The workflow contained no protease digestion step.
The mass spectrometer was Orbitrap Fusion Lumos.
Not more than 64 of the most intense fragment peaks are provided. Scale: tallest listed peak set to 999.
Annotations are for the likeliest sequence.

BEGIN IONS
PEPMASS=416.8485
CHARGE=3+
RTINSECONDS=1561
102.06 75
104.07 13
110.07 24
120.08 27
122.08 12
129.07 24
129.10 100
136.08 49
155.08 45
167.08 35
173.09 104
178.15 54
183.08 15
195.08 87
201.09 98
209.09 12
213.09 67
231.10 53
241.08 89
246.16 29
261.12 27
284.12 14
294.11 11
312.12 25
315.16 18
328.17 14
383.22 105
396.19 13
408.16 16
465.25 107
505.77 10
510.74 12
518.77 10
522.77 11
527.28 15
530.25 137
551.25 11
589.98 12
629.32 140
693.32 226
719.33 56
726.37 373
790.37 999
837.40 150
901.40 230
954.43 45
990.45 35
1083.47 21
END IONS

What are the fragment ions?
246.16 → y_2
383.22 → y_3
530.25 → y_4
693.32 → y_5
790.37 → y_6
990.45 → y_8
629.32 → y_5-64
726.37 → y_6-64
901.40 → y_7-18
551.25 → y_9-18(2+)
241.08 → b_2-18
312.12 → b_3-18
102.06 → a_1
231.10 → a_2
173.09 → int. EA-28
183.08 → int. EA-18
201.09 → int. EA
261.12 → int. PY
408.16 → int. PYM(ox)
110.07 → immonium H
136.08 → immonium Y

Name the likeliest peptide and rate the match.
  EEAEPYM(ox)HRA (99%)